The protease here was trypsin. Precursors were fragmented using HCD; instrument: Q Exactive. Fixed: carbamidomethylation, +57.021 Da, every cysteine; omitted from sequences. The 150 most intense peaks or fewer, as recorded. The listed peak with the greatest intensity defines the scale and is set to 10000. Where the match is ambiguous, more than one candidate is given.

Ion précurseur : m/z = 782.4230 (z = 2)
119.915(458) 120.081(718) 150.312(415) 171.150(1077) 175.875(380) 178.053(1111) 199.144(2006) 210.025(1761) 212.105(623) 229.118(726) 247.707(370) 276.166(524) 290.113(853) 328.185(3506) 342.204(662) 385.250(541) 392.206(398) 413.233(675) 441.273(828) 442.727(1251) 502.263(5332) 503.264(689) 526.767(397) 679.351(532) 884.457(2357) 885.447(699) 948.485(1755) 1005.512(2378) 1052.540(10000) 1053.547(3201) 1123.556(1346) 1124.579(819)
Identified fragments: 276.166 y2; 502.263 y4; 884.457 y8; 442.727 y8 2+; 1052.540 y10; 526.767 y10 2+; 1123.556 y11; 199.144 b2; 328.185 b3; 441.273 b4; 171.150 a2; 229.118 int VE; 342.204 int VEI; 503.264 y4 isotope; 1053.547 y10 isotope
Peptide: VVEIAPAPGLDPETR
ID confidence: 0.99
Other candidates: -
Elemental formula: C69H114N18O23
Theoretical neutral mass: 1562.8304 Da
Precursor error: +0.7 ppm
Share of listed intensity explained: 70%
Precursor neutral mass: 1562.831 Da
Order not fixed by the main ion series: P6-A7, P8-D11, P12-E13, T14-R15